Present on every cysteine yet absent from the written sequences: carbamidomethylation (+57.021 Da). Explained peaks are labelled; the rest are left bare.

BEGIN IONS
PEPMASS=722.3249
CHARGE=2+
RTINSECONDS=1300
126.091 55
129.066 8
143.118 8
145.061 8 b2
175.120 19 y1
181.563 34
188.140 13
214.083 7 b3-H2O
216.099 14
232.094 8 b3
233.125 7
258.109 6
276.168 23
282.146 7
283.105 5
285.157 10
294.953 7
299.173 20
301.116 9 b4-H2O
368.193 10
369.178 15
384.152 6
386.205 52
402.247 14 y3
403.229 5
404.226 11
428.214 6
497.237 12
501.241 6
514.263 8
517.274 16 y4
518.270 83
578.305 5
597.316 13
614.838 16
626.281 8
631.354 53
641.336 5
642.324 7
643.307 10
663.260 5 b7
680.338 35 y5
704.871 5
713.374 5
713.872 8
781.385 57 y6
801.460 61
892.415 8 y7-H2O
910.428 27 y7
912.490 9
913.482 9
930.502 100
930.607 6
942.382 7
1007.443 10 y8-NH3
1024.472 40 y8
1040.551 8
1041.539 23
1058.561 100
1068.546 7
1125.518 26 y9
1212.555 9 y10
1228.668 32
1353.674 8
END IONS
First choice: SGSSTNETYDNLR (prob. 0.99)
Formula: C57H90N18O26; Calculated monoisotopic mass: 1442.6274 Da; Precursor mass error: +5.5 ppm; Cleavages seen: 10 of 12; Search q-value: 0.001; Cleavage: one end was not made by the enzyme

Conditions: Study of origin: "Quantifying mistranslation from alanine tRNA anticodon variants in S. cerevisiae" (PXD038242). Origin (species): Saccharomyces cerevisiae. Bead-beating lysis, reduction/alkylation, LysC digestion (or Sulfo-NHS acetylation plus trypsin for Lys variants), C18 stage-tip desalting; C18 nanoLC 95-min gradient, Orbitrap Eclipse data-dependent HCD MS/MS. Conditions of this sample: material: cells; medium: medium lacking leucine and uracil. Cleavage enzyme: trypsin. Fragment spectra were generated by HCD and measured on Orbitrap Eclipse.